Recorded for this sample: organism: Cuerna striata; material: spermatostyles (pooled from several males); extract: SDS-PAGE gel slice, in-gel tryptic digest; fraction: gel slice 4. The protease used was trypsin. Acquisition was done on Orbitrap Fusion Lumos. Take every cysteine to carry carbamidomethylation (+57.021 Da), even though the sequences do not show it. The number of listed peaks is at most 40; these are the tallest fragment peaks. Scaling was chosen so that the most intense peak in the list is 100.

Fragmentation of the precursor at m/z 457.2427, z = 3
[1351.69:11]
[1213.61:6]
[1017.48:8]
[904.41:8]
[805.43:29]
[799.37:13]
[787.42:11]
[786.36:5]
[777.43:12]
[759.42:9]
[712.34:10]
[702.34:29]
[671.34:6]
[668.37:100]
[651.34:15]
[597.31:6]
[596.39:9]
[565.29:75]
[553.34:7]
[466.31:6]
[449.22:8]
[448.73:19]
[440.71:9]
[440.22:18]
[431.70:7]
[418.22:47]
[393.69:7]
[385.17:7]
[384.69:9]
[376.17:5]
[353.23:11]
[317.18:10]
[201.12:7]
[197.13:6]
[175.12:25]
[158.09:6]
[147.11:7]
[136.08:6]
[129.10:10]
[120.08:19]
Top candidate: RPVLSDHFGWR
Estimated probability: 99%
Alternatives: none
Modified residues: none
Precursor mass error: +0.9 ppm
Bond coverage: 8 of 10
Precursor neutral mass: 1368.706 Da
Matched peaks: y1-NH3 at 158.09, y1 at 175.12, int PV at 197.13, int LS at 201.12, b3 at 353.23, y3 at 418.22, b4 at 466.31, b5 at 553.34, y4 at 565.29, b6-NH3 at 651.34, b6 at 668.37, y5 at 702.34, a7 at 777.43, b7-H2O at 787.42, b7 at 805.43, y7 at 904.41, y8 at 1017.48, y10 at 1213.61